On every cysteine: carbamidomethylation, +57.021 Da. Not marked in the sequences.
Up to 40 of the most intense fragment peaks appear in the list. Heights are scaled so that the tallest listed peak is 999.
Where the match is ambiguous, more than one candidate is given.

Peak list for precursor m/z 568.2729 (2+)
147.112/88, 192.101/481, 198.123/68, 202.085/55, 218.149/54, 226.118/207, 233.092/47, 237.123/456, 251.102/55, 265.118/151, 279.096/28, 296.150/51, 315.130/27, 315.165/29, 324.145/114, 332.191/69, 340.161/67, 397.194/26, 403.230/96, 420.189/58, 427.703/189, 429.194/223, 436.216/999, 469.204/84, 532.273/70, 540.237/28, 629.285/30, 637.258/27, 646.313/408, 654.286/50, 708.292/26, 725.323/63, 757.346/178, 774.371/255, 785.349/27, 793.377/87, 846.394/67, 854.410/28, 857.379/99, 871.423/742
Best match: YTPQNEANAK
Confidence: high, 99%
Modified residues: none; Elemental formula: C48H74N14O18; Intensity explained: 74%; Cleavages seen: 8 of 9; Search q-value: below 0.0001; From protein: histidine kinase (pilS, Q6MMW1); Position in protein: 257-266; Species: Bdellovibrio bacteriovorus; Measured neutral mass: 1134.531 Da; Order taken from the database: Y1-T2
Annotated peaks:
  147.112 y1
  218.149 y2
  332.191 y3
  403.230 y4
  532.273 y5
  646.313 y6
  774.371 y7
  871.423 y8
  436.216 y8^2
  265.118 b2
  315.165 y3-NH3
  629.285 y6-NH3
  757.346 y7-NH3
  427.703 y8-NH3^2
  237.123 a2
  198.123 int. PQ-CO
  226.118 int. PQ
  315.130 int. NEA
  340.161 int. PQN
  469.204 int. PQNE
  540.237 int. PQNEA
  654.286 int. PQNEAN

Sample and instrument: Sample details: organism: Bdellovibrio bacteriovorus; material: cells; extract: whole cell extract; method: Q Exactive, HCD, 120 min gradient. The proteins were cleaved with trypsin. Method used for fragmentation: HCD.